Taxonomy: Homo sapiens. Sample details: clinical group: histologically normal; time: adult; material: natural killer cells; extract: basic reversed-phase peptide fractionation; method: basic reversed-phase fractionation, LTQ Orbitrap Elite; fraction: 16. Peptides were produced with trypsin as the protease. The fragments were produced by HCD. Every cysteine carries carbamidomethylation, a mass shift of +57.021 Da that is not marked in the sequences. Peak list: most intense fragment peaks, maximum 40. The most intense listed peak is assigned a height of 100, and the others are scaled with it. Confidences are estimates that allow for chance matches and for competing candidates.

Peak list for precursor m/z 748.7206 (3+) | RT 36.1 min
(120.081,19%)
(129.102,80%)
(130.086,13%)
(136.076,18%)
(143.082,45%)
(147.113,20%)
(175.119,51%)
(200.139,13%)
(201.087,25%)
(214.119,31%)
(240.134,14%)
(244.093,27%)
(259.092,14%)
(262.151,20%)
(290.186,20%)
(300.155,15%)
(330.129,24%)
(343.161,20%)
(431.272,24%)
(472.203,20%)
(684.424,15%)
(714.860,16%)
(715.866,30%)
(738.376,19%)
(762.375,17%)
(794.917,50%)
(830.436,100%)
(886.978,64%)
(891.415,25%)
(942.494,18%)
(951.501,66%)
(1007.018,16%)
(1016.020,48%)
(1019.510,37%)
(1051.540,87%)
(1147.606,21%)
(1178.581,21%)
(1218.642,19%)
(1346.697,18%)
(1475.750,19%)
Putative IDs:
1) [+43.0058]-VAEELALEQAKKESEDQKR (99%)
Mass error: +0.3 ppm | Matched intensity: 75% | Bond coverage: 15 of 18 | Protein match: MICOS complex subunit MIC19 (CHCHD3, Q9NX63) | Protein positions: 66-84 | Species: Homo sapiens | Order taken from the database: S14-D16, Q17-K18
Matched peaks: 830.436 [y14 2+] | 1051.540 [y18 2+] | 951.501 [y16 2+] | 886.978 [y15 2+] | 175.119 [y1] | 794.917 [y13 2+] | 1016.020 [y17 2+] | 143.082 [b1] | 1019.510 [y8] | 214.119 [b2] | 244.093 [internal DQ] | 201.087 [internal AE] | 891.415 [y7] | 330.129 [internal AEE] | 431.272 [y3] | 1147.606 [y9] | 343.161 [b3] | 472.203 [b4] | 1218.642 [y10] | 1475.750 [y12] | 738.376 [y12 2+] | 1346.697 [y11] | 942.494 [y16-H2O 2+] | 762.375 [y6] | 1007.018 [y17-H2O 2+] | 259.092 [internal EE] | 200.139 [internal AK]